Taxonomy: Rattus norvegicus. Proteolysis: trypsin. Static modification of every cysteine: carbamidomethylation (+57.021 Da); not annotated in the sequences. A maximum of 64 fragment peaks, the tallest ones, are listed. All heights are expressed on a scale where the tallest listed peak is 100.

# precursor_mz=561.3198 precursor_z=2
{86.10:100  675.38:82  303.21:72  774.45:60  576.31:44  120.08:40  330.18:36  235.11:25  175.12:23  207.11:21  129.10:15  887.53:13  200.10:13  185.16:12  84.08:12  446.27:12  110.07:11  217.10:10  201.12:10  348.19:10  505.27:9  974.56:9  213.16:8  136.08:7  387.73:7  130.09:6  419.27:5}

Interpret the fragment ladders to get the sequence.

For precursor m/z 561.3198 and charge 2+: neutral mass 1120.625 Da.

For the y series, read from the C-terminus and start from water plus a proton (19.018):
y1 175.12: +156.10 = R
y2 303.21: +128.09 = K
y4 505.27: +202.06 = tentatively A + M, or D + S, order unknown
y5 576.31: +71.04 = A
y6 675.38: +99.07 = V
y7 774.45: +99.07 = V
y8 887.53: +113.08 = L/I
y9 974.56: +87.03 = S
Beyond the last y ion, up to the whole peptide (MH+): 147.07 = F

b fragments, read from the N-terminus, starting with one proton (1.007):
b2 235.11: +234.10 = tentatively A + Y, or F + S, or H + P, order unknown
b3 348.19: +113.08 = L/I

Together the steps give FSLVVA{202.06}KR, with each open stretch written as its mass. Leu and Ile weigh the same, so both are written L.

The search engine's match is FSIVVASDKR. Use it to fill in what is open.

Gap 202.06 -> SD (202.059)
The peptide's calculated mass is 1120.624 Da.

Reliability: firm
Annotation:
y1: 175.12
y2: 303.21
y4: 505.27
y5: 576.31
y6: 675.38
y7: 774.45
y7^2+: 387.73
y8: 887.53
y9: 974.56
b2: 235.11
b3: 348.19
b2-18: 217.10
b3-18: 330.18
a2: 207.11
int(IV-28): 185.16
int(SI): 201.12
int(IV): 213.16
imm. K-17: 84.08
imm. L/I: 86.10
imm. F: 120.08